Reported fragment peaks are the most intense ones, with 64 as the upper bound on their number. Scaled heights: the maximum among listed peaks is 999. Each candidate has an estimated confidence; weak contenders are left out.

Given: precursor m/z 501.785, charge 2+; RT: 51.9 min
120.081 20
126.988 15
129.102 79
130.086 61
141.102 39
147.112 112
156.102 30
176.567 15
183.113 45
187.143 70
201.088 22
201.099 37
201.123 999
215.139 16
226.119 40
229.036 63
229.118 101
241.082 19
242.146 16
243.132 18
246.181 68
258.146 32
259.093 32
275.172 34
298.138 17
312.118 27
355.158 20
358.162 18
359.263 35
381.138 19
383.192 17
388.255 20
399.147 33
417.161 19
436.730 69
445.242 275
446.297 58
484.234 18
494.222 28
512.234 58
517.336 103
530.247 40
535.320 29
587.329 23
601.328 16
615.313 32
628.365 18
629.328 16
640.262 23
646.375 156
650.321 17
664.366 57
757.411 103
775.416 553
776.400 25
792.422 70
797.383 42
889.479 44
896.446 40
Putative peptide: LPQEFLQK
ID confidence: very high, 99%
Alternatives: none close
Chemical formula: C47H75N11O13; From protein: Cyclin-dependent kinase 18 (CDK18, Q07002); Species: Homo sapiens; Neutral mass: 1001.555 Da
Annotation:
* 120.081 = Imm-F
* 129.102 = y1-H2O+
* 130.086 = y1-NH3+
* 147.112 = y1+
* 258.146 = y2-NH3+
* 275.172 = y2+
* 355.158 = internal-PQE
* 388.255 = y3+
* 436.730 = y7-NH3++
* 445.242 = y7++
* 535.320 = y4+
* 615.313 = b5+
* 664.366 = y5+
* 792.422 = y6+
* 889.479 = y7+
Looks chimeric with: DIEEASLVK [z=2] - b2+ 229.118, y2+ 246.181, b3+ 358.162, y3+ 359.263, y4+ 446.297, y5+ 517.336, y6+ 646.375, y7+ 775.416

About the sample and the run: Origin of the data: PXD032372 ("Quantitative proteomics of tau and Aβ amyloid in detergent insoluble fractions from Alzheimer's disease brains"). This one is from Homo sapiens. Sample details: material: frontal cortex; clinical group: Alzheimer's disease. Enzyme used for proteolysis: trypsin. Mass spectrometer: Orbitrap Eclipse. Fragmentation method: HCD.